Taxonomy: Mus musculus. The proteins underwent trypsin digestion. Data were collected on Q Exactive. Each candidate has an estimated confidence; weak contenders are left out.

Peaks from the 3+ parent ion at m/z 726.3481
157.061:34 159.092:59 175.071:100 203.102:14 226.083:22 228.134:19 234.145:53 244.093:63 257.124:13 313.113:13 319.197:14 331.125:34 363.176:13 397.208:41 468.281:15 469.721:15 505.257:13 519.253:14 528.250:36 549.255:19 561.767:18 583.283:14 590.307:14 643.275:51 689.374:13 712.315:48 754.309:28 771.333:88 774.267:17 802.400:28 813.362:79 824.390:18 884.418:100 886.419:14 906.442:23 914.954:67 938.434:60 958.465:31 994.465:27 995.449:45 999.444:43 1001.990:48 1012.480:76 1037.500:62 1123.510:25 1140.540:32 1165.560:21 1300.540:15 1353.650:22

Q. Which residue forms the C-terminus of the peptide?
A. That is lysine (K).

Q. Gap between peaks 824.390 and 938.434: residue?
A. The gap equals 114.044 and corresponds to asparagine (N), which has a residue mass of 114.043.

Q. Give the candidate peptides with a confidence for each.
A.
* SSSSPQHLNVQQLQDMYSK (confidence 0.99)

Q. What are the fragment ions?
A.
234.145,y2
397.208,y3
528.250,y4
643.275,y5
771.333,y6
884.418,y7
1012.480,y8
1140.540,y9
1353.650,y11
802.400,y13^2
914.954,y15^2
958.465,y16^2
1001.990,y17^2
175.071,b2
824.390,b8
938.434,b9
469.721,b9^2
1037.500,b10
519.253,b10^2
1165.560,b11
583.283,b11^2
754.309,y6-NH3
994.465,y8-H2O
995.449,y8-NH3
1123.510,y9-NH3
561.767,y9-H2O^2
906.442,y15-NH3^2
157.061,b2-H2O
244.093,b3-H2O
331.125,b4-H2O
228.134,int. LN
257.124,int. QQ
363.176,int. PQH
590.307,int. PQHLN
689.374,int. PQHLNV

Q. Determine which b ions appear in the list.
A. b2, b8, b9, b10 and b11.

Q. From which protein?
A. Potassium voltage-gated channel subfamily B member 1 (Kcnb1, Q03717), residues 517 to 535.

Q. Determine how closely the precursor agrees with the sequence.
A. Using the theoretical m/z of 726.3479, one obtains an error of +0.3 ppm.

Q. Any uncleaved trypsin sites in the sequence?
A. The peptide contains none.